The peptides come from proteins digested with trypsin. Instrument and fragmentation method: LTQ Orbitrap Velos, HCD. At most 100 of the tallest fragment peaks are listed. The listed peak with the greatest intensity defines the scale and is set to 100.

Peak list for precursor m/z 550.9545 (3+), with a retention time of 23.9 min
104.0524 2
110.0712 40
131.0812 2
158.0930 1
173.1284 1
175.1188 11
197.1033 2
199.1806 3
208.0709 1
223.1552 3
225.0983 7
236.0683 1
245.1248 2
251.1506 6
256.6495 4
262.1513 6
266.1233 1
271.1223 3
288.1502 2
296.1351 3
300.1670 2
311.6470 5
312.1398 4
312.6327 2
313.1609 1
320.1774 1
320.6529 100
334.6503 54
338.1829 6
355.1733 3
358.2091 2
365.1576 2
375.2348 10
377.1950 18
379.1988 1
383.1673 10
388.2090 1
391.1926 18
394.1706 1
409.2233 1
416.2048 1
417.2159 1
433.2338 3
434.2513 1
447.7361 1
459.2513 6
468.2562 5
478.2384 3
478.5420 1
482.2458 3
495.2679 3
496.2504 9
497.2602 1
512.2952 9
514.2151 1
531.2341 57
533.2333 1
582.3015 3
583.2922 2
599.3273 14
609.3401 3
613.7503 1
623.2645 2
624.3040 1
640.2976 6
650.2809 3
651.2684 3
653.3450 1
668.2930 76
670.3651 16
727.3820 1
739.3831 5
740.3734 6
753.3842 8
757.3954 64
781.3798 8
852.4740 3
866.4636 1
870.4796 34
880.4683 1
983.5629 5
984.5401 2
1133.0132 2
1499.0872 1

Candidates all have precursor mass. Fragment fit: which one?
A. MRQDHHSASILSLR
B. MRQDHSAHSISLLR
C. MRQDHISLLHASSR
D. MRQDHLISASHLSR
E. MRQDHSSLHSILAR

Option D, MRQDHLISASHLSR. b and y ion matches: 9 for A, 8 for B, 13 for C, 21 for D and 8 for E.

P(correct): 0.99
Explained peaks: 668.2930 [b5] | 757.3954 [y7] | 531.2341 [b4] | 334.6503 [b5^2] | 110.0712 [immonium H] | 870.4796 [y8] | 391.1926 [b6^2] | 670.3651 [y6] | 599.3273 [y5] | 175.1188 [y1] | 375.2348 [y3] | 383.1673 [int(SASH)] | 512.2952 [y4] | 753.3842 [a6] | 781.3798 [b6] | 225.0983 [int(SH)] | 262.1513 [y2] | 740.3734 [y7-NH3] | 640.2976 [a5] | 338.1829 [int(SHL)] | 251.1506 [int(HL)] | 739.3831 [y7-H2O] | 983.5629 [y9] | 256.6495 [y4^2] | 271.1223 [b2-NH3] | 651.2684 [b5-NH3] | 223.1552 [int(HL-CO)] | 650.2809 [b5-H2O] | 482.2458 [b8-H2O^2] | 582.3015 [y5-NH3] | 296.1351 [int(ASH)] | 852.4740 [y8-H2O] | 495.2679 [y4-NH3] | 104.0524 [immonium M] | 288.1502 [b2] | 245.1248 [y2-NH3] | 300.1670 [y5^2] | 197.1033 [int(SH-CO)] | 358.2091 [y3-NH3] | 416.2048 [b3] | 158.0930 [y1-NH3] | 379.1988 [y7^2] | 388.2090 [a3] | 266.1233 [b4^2] | 447.7361 [b7^2]